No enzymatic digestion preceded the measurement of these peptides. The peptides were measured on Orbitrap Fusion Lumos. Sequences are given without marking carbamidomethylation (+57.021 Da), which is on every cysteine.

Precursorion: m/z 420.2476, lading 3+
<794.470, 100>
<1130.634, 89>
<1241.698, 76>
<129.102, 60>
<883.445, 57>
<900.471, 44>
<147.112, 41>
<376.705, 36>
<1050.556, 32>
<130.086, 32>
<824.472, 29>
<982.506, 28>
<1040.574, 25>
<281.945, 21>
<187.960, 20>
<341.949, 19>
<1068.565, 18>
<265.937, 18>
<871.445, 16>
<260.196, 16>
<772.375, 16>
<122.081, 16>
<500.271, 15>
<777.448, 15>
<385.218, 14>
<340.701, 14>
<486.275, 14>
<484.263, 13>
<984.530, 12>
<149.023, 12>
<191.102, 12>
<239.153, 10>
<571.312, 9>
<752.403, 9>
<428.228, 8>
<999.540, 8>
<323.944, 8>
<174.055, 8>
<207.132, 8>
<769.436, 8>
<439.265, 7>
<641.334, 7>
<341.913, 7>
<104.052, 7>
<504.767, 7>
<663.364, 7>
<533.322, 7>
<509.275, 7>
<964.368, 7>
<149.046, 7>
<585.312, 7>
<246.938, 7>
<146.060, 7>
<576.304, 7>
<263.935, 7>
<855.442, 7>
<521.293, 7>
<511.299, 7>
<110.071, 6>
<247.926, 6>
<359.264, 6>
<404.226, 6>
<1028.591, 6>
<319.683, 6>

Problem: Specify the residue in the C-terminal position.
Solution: Lysine (K)

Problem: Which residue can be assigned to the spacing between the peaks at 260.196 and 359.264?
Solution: The interval measures 99.068 and matches valine (V), residue mass 99.068.

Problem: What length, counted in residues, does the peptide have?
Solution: Length: 10 residues.

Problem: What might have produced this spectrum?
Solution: KLRQENMVLK
Conf.: confident, 99%

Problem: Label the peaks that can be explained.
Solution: Imm-M 104.052; y1-H2O 129.102; y1-NH3 130.086; y1 147.112; y2 260.196; b5-NH3 2+ 319.683; y3 359.264; b6-NH3 2+ 376.705; b6 2+ 385.218; b8 2+ 500.271; y8 2+ 509.275; b6-NH3 752.403; b6 769.436; b7-NH3 883.445; b7 900.471; b8-NH3 982.506; b8 999.540; y9 1130.634

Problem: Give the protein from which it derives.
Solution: Sterol regulatory element-binding protein 2 (SREBF2, Q12772), residues 386 to 395.

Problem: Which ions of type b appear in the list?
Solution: b6, b7 and b8.